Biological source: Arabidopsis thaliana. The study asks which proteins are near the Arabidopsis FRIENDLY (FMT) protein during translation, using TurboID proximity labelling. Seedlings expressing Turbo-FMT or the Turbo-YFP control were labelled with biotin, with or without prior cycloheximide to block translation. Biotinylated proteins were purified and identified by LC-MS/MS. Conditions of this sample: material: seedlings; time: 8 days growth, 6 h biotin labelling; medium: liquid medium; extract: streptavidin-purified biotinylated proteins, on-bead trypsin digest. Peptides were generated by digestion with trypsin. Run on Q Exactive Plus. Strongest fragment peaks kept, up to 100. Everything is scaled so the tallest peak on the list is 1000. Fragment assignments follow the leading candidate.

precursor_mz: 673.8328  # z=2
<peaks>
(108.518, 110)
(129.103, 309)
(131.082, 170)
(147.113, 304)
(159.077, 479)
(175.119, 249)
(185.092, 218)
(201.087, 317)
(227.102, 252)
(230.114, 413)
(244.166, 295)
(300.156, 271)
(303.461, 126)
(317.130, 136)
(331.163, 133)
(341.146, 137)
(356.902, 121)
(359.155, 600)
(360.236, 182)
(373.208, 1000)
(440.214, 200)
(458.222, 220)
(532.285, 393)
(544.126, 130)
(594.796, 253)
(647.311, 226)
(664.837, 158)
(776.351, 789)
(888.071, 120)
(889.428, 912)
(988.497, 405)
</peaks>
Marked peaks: 889.428 is y8+, 776.351 is y7+, 359.155 is b4+, 159.077 is b2+, 230.114 is b3+, 988.497 is y9+, 532.285 is y5+, 201.087 is int AE, 129.103 is y1-H2O+, 147.113 is y1+, 300.156 is int AEV, 594.796 is y11++, 647.311 is y6+, 458.222 is b5+, 440.214 is b5-H2O+, 360.236 is y3+, 131.082 is a2+, 341.146 is b4-H2O+, 331.163 is a4+
Candidates, best first: {"SAAEVIEDGDRGK": "99%"}
Modifications: none
Molecular formula: C54H91N17O23
Calculated mass: 1345.6474 Da
Explained intensity: 70%
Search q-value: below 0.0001
Precursor neutral mass: 1345.651 Da
Residues whose order the peaks leave open: S1-A2, G9-D10, R11-G12